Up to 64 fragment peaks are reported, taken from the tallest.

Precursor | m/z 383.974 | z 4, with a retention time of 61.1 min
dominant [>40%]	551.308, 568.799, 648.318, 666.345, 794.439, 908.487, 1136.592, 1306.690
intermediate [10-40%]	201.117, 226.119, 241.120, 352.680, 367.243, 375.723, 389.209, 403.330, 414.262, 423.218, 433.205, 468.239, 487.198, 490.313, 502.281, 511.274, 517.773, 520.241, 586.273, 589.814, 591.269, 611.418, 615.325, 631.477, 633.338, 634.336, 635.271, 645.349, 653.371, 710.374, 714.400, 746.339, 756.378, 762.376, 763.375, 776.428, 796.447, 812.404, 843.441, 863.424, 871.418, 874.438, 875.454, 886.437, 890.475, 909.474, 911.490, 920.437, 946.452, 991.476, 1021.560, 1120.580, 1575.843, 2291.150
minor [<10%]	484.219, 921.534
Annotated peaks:
- 423.218: y3 +FEK
- 551.308: y4 +K
- 666.345: y5 +D
- 794.439: y6 +K
- 908.487: y7 +N
- 1021.560: y8 +L
- 1136.592: y9 +D
- 568.799: y9++
- 1306.690: y11 +GI
- 776.428: y6-H2O
- 389.209: y6-NH3++
- 890.475: y7-H2O
- 502.281: y8-H2O++
- 645.349: y11-NH3++
- 520.241: int(DKFE)
Proposed peptide: IIGIDLNKDKFEK
Certainty: 99%
Calculated monoisotopic mass: 1531.8610 Da
Cleavages seen: 8 of 12
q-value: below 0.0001
Organism: Homo sapiens
Observed mass: 1531.867 Da

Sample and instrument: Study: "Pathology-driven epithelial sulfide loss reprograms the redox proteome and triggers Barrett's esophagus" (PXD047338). Source organism: Homo sapiens. Sample details: material: esophageal biopsy. For digestion, trypsin was used. The measurements were made on timsTOF Pro 2.